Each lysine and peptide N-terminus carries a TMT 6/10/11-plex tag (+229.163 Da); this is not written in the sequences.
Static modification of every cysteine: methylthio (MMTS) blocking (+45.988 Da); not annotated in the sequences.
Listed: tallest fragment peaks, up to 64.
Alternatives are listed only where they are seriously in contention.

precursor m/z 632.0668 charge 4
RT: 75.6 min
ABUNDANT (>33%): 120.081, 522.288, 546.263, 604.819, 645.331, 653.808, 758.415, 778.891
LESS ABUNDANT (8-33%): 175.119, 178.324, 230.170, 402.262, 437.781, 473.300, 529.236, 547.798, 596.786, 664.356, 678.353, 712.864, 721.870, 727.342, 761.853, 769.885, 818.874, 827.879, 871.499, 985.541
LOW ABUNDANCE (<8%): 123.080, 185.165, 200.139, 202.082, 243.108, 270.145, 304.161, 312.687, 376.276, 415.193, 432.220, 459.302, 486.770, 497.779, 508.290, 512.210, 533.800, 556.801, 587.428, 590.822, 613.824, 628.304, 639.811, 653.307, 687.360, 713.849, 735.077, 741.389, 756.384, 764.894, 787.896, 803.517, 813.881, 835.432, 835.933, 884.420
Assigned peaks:
175.119 y1
304.161 y2
432.220 y3
546.263 y4
645.331 y5
758.415 y6
871.499 y7
985.541 y8
587.428 b1
486.770 b4^2+
522.288 b5^2+
596.786 b6^2+
653.808 b7^2+
727.342 b8^2+
827.879 b10^2+
884.420 b11^2+
415.193 y3-NH3
529.236 y4-NH3
628.304 y5-NH3
741.389 y6-NH3
803.517 b3-H3PO4
402.262 b3-H3PO4^2+
437.781 b4-H3PO4^2+
473.300 b5-H3PO4^2+
547.798 b6-H3PO4^2+
604.819 b7-H3PO4^2+
678.353 b8-H3PO4^2+
721.870 b9-H3PO4^2+
761.853 b9-H2O^2+
778.891 b10-H3PO4^2+
818.874 b10-H2O^2+
835.432 b11-H3PO4^2+
202.082 int(SN)
243.108 int(NQ)
120.081 imm. F
230.170 tag ion
835.933 b11-H3PO4^2+ isotope
Assignment: KFS(+79.97)AACNFSNILVNQER
Confidence: 99%
Not ruled out: n/a
Elemental formula: C101[13C]8H176N27[15N]2O33PS2 | Error: +0.3 ppm | Intensity explained: 82% | Protein: Endonuclease/exonuclease/phosphatase family domain-containing protein 1 (Eepd1, Q3TGW2) | Protein positions: 23-39 | Protein's organism: Mus musculus | Measured neutral mass: 2524.238 Da

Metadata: The sample was sourced from Mus musculus. The sample: strain: C57BL/6J; material: quadriceps muscle; extract: TiO2 phosphopeptide enrichment (acetyl-lysine flow-through); sex: male; mixed groups: young, aged, aged + Corylin, pooled reference. The sample was digested using trypsin. Measurements were performed with Orbitrap Fusion Lumos as the instrument.